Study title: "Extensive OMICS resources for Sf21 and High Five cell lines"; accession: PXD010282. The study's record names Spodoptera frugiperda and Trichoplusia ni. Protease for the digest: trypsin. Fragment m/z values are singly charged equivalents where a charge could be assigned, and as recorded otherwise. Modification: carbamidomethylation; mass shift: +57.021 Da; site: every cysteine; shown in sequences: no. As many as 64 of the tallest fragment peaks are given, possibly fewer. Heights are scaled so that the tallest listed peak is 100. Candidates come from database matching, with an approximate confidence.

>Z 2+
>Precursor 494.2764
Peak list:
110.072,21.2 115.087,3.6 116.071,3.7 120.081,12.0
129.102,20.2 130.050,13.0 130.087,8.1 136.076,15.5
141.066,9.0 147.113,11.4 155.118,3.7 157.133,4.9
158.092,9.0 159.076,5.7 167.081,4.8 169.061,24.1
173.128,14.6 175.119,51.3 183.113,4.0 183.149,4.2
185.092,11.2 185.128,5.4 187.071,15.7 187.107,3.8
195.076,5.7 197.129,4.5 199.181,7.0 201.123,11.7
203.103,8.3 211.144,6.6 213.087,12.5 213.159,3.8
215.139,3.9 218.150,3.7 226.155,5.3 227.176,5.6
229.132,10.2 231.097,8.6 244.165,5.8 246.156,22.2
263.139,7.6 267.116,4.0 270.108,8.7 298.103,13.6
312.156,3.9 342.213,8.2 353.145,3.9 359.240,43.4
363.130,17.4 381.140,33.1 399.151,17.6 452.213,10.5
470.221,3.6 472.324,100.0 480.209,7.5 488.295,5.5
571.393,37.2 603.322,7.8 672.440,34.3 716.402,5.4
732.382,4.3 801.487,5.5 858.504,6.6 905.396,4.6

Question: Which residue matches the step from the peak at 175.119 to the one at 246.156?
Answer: Spacing 71.037 -> alanine (A), residue mass 71.037.

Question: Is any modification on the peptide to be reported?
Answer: No, none to report.

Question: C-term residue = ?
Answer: Arginine, symbol R.

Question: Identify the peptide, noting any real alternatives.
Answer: EGETVILAR (99%)

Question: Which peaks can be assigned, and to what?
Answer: 472.324: y4, 175.119: y1, 359.240: y3, 571.393: y5, 672.440: y6, 169.061: b2-H2O, 246.156: y2, 399.151: b4-H2O, 187.071: b2, 173.128: internal-TV-CO, 298.103: b3-H2O, 213.087: internal-ET-H2O, 201.123: internal-TV, 229.132: y2-NH3, 158.092: y1-NH3, 231.097: internal-ET, 203.103: internal-ET-CO, 342.213: y3-NH3, 199.181: internal-IL-CO, 858.504: y8, 159.076: a2, 227.176: internal-IL, 801.487: y7, 185.128: internal-LA, 157.133: internal-LA-CO, 183.113: internal-TV-H2O, 213.159: internal-VI

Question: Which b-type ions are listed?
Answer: b2.

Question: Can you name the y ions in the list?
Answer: y1, y2, y3, y4, y5, y6, y7 and y8.

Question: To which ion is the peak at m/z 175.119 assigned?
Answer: Ion: y1. m/z: 175.119. Corresponds to the last residue (R), charge 1+.

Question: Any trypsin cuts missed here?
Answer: No missed cleavages.